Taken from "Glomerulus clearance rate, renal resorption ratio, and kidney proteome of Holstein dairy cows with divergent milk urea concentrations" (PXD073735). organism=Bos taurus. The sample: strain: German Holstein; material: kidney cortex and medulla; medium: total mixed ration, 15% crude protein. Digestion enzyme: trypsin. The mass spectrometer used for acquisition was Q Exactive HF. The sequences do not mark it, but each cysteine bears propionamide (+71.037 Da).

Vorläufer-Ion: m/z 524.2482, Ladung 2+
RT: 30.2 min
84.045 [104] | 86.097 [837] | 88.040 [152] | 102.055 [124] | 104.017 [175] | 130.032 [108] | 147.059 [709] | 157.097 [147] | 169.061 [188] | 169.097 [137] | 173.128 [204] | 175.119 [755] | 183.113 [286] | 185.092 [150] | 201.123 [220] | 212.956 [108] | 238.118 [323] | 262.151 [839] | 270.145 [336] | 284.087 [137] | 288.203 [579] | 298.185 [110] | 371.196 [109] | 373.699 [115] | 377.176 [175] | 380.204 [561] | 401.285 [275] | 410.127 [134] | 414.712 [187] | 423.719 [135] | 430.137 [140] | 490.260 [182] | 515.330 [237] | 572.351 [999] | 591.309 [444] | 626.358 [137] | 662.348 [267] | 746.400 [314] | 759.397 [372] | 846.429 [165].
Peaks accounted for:
175.119 → y1
288.203 → y2
401.285 → y3
515.330 → y4
572.351 → y5
746.400 → y6
373.699 → y6++
169.061 → b2-H2O
284.087 → b3-H2O
102.055 → a1
84.045 → immonium E-H2O
86.097 → immonium L/I
88.040 → immonium D
Best match: EGDCGNILR 0.99
Mods: only the fixed ones; Monoisotopic mass: 1046.4815 Da; Error: +0.3 ppm; Cleavages seen: 6 of 8; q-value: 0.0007; Order not shown by the fragments: E1-D3